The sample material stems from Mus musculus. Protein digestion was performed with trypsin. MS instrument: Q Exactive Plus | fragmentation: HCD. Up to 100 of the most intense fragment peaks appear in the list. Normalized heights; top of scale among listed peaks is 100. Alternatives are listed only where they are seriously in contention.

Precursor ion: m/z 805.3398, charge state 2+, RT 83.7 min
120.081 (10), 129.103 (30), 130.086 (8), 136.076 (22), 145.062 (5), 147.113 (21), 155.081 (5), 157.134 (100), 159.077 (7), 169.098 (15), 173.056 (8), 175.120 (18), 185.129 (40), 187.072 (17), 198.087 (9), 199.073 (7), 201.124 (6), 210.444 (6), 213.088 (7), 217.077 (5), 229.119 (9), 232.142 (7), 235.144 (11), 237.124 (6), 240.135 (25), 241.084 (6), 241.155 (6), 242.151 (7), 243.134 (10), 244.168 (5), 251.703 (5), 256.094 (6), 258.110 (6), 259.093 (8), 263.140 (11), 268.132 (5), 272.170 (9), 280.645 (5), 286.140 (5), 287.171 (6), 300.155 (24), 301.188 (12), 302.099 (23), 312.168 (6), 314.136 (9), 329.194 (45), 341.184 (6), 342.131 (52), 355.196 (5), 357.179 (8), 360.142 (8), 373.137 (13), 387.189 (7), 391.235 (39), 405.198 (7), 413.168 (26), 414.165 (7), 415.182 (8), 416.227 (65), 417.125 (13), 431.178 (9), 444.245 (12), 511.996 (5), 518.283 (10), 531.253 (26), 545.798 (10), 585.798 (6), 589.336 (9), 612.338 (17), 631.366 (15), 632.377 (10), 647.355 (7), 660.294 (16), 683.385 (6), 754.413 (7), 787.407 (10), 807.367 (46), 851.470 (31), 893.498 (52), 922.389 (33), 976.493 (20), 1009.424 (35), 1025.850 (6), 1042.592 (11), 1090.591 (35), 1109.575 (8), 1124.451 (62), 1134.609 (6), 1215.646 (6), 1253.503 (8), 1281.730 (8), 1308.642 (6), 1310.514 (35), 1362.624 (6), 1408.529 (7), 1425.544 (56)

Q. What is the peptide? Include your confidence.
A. ALDGEDSDFEDSPGR (99%)

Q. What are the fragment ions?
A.
immonium F	120.081
internal DG-CO	145.062
internal PG	155.081
a_2	157.134
internal GE-CO	159.077
internal DG	173.056
y_1	175.120
b_2	185.129
internal GE	187.072
internal LD-CO	201.124
internal LD	229.119
y_2	232.142
internal LDG	286.140
b_3	300.155
internal DGE	302.099
y_3-NH3	312.168
y_3	329.194
b_4	357.179
internal LDGE	415.182
y_4	416.227
internal DGED	417.125
y_5	531.253
y_6	660.294
y_7	807.367
y_8	922.389
y_9	1009.424
y_10	1124.451
y_11	1253.503
y_12	1310.514
y_13-NH3	1408.529
y_13	1425.544

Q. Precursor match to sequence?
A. Calculated m/z: 805.3343; error: +6.9 ppm.